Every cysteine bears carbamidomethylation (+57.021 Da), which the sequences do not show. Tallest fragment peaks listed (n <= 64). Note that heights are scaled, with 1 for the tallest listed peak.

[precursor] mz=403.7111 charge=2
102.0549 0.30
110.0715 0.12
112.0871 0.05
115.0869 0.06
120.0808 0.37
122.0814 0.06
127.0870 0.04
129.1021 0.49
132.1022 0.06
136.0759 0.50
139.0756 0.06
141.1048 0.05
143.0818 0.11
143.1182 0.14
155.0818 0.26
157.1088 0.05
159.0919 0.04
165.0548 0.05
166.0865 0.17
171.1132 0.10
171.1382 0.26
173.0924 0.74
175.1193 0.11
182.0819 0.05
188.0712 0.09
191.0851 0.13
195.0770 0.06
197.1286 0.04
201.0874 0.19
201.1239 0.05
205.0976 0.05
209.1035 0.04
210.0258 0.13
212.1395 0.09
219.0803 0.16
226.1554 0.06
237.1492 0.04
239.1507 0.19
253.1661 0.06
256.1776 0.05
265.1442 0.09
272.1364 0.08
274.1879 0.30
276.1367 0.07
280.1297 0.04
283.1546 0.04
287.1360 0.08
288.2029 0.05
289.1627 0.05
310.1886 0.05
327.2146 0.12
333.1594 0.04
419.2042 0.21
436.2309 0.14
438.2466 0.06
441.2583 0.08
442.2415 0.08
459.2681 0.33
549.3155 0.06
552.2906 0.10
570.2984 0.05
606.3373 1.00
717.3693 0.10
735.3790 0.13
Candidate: AEGIRNF [99%]
Mods: none
Chemical formula: C35H55N11O11
Theoretical neutral mass: 805.4083 Da
Precursor error: -0.7 ppm
Share of listed intensity explained: 41%
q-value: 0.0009
Protein: Transaldolase (tald-1, Q966C7)
Location: 298-304
Residues whose order the peaks leave open: none
Interpreted peaks: y5 = 606.34, a2 = 173.09, Imm-F = 120.08, Imm-E = 102.05, y3-17 = 419.20, b2 = 201.09, y1 = 166.09, y3 = 436.23, y6 = 735.38, internal GIR = 327.21, y6-18 = 717.37, internal GIRN = 441.26, y4 = 549.32, Imm-R-17 = 112.09, y2 = 280.13

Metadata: Origin (species): Caenorhabditis elegans. The study asks whether the disordered C-terminal domain of the synaptonemal complex protein SYP-4 carries phosphorylation sites that regulate meiotic crossovers in C. elegans. HA-tagged SYP-4 was immunoprecipitated from meiotic nuclei of synchronised young adults (three biological replicates; two trypsin-digested, one chymotrypsin-digested) and analysed for phosphosites. There are no treatment or genotype comparisons. The sample: strain: syp-4::ha(ie29); gfp::cosa-1(meIs8); genotype: HA-tagged SYP-4, GFP-tagged COSA-1; material: meiotic nuclei from germline; time: young adult (48 hours after L1); medium: peptone-enriched nematode growth medium with E. coli OP50; treatment: bait: anti-HA antibody (SYP-4::HA); extract: anti-HA immunoprecipitation, in-gel digestion. Digest: chymotrypsin.